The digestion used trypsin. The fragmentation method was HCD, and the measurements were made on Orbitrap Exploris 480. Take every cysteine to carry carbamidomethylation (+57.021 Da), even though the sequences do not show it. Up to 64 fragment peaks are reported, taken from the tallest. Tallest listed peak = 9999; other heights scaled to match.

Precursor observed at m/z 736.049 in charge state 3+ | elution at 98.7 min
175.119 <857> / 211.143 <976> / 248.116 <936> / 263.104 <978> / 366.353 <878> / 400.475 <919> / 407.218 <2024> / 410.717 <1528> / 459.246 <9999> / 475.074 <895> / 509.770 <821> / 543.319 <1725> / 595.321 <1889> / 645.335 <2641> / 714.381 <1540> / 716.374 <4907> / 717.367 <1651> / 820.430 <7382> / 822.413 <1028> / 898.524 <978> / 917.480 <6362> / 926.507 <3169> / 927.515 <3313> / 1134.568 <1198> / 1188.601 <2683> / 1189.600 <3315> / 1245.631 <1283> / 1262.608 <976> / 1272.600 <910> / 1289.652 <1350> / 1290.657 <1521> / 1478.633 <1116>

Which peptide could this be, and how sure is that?
1. LYRPDAPLFDTPPQGYISR, probability 99%

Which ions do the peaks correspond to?
175.119 is y1, 595.321 is y5, 820.430 is y7, 410.717 is y7^2, 917.480 is y8, 459.246 is y8^2, 509.770 is y9^2, 645.335 is b5, 716.374 is b6, 407.218 is b7^2, 926.507 is b8, 1188.601 is b10, 1289.652 is b11, 1262.608 is y11-18, 211.143 is internal PL, 263.104 is internal FD, 927.515 is b8 isotope, 1189.600 is b10 isotope, 1290.657 is b11 isotope

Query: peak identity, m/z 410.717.
Assignment for m/z 410.717: y7^2, i.e. the last 7 residues (PQGYISR), charge 2+.

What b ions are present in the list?
b5, b6, b7, b8, b10 and b11.

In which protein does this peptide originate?
Chitin-binding type-2 domain-containing protein (RvY_05937-1, A0A1D1UWU1, Ramazzottius varieornatus), residues 252 to 270.

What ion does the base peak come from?
The annotation at m/z 459.246 is y8^2, which stands for the last 8 residues (PPQGYISR), charge 2+.